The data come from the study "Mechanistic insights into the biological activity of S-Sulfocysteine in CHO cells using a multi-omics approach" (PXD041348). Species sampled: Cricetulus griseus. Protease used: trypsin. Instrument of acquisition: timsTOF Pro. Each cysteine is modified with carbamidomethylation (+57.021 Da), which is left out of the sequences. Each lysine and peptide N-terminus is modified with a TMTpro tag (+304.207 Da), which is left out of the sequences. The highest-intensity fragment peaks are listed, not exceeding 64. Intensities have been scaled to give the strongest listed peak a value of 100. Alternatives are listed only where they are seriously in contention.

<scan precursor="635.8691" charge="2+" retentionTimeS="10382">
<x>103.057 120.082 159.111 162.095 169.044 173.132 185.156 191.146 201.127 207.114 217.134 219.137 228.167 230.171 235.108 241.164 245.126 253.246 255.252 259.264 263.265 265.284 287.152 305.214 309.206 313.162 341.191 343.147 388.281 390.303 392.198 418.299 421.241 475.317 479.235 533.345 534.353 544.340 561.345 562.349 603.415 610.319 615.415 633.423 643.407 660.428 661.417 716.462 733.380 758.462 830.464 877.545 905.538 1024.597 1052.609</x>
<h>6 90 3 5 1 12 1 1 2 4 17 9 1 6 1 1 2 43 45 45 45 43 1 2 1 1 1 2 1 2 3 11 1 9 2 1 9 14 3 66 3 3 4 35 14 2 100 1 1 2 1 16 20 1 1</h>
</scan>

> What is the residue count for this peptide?
Its length is 9 residues.

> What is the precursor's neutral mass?
The calculation (m/z − 1.00728) × 2 returns 1269.724 Da.

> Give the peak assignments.
y(2) +SL: 219.137
y(5) +PFF: 610.319
b(1) +L: 418.299
b(2) +G: 475.317
b(3) +S: 562.349
b(4) +V: 661.417
b(5) +P: 758.462
b(6) +F: 905.538
b(7) +F: 1052.609
b(3)-H2O: 544.340
b(4)-H2O: 643.407
a(1): 390.303
a(3): 534.353
a(4): 633.423
a(6): 877.545
PF-CO internal: 217.134
FS internal: 235.108
PF internal: 245.126
PFF internal: 392.198
F immonium: 120.082
intact tag: 305.214

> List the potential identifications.
LGSVPFFSL
Reliability: firm, 99%

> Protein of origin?
Adenine phosphoribosyltransferase (APRT, P47952), residues 168 to 176 (other genes whose proteins hold it: 1).

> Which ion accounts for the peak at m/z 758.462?
m/z 758.462 is labelled b(5), which refers to the first 5 residues (LGSVP), charge 1+.

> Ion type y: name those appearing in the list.
y2 and y5.

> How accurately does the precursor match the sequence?
Calculated m/z: 635.8720; error: -4.5 ppm.